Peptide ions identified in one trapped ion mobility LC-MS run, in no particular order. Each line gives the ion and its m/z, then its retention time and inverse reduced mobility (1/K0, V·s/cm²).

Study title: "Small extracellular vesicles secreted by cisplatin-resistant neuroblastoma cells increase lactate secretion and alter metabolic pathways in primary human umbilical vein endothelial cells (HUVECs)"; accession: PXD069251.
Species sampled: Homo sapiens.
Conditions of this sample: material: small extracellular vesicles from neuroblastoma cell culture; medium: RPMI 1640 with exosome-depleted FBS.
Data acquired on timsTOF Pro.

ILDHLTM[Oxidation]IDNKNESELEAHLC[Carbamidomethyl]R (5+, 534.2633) RT 30.2 min; 1/K0 = 0.842
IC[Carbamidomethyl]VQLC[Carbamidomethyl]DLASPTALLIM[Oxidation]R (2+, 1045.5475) RT 52.3 min; 1/K0 = 1.187
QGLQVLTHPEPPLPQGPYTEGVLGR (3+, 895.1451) RT 42.0 min; 1/K0 = 0.998
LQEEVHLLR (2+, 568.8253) RT 21.6 min; 1/K0 = 0.914
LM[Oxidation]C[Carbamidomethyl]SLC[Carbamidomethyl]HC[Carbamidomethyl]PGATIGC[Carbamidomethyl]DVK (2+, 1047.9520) RT 21.7 min; 1/K0 = 1.165
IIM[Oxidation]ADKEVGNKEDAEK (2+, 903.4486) RT 10.5 min; 1/K0 = 1.120
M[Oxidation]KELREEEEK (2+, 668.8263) RT 8.9 min; 1/K0 = 0.948
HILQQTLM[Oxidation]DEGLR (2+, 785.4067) RT 25.6 min; 1/K0 = 1.036
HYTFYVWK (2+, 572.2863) RT 29.4 min; 1/K0 = 0.901
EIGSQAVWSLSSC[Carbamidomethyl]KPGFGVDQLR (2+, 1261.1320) RT 41.3 min; 1/K0 = 1.321
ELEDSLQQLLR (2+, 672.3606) RT 44.1 min; 1/K0 = 0.942
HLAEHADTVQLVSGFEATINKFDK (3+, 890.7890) RT 42.7 min; 1/K0 = 1.120
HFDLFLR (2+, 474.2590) RT 32.7 min; 1/K0 = 0.837
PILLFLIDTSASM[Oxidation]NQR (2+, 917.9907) RT 53.5 min; 1/K0 = 1.169
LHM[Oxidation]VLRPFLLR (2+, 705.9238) RT 28.6 min; 1/K0 = 1.016